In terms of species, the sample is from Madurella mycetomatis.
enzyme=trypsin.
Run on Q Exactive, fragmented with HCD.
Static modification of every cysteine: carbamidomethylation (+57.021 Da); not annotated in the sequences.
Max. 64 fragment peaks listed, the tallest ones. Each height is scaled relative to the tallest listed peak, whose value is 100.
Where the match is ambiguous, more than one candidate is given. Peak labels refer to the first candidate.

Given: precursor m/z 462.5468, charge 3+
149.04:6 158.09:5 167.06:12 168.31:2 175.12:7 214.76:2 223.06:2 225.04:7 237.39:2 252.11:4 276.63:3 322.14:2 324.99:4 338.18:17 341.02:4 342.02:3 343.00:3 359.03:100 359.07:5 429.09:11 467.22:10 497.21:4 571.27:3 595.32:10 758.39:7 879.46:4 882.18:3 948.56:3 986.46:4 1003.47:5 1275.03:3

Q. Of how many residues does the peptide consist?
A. Peptide length = 11 residues.

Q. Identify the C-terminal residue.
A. Arginine, i.e. R.

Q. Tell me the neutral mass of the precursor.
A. In daltons, 1384.619, from (m/z − 1.00728) × 3.

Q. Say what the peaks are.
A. 175.12 (y1), 338.18 (y2), 467.22 (y3), 595.32 (y4), 758.39 (y5), 1003.47 (y7), 497.21 (b5), 158.09 (y1-NH3)

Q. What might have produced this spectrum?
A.
  SGTHNMYKEYR: 99%

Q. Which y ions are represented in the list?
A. y1, y2, y3, y4, y5 and y7.

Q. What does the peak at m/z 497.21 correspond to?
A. m/z 497.21 is due to b5, that is, the first 5 residues (SGTHN), charge 1+.

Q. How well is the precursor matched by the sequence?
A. The calculated m/z equals 462.5471; accordingly, the error equals -0.6 ppm.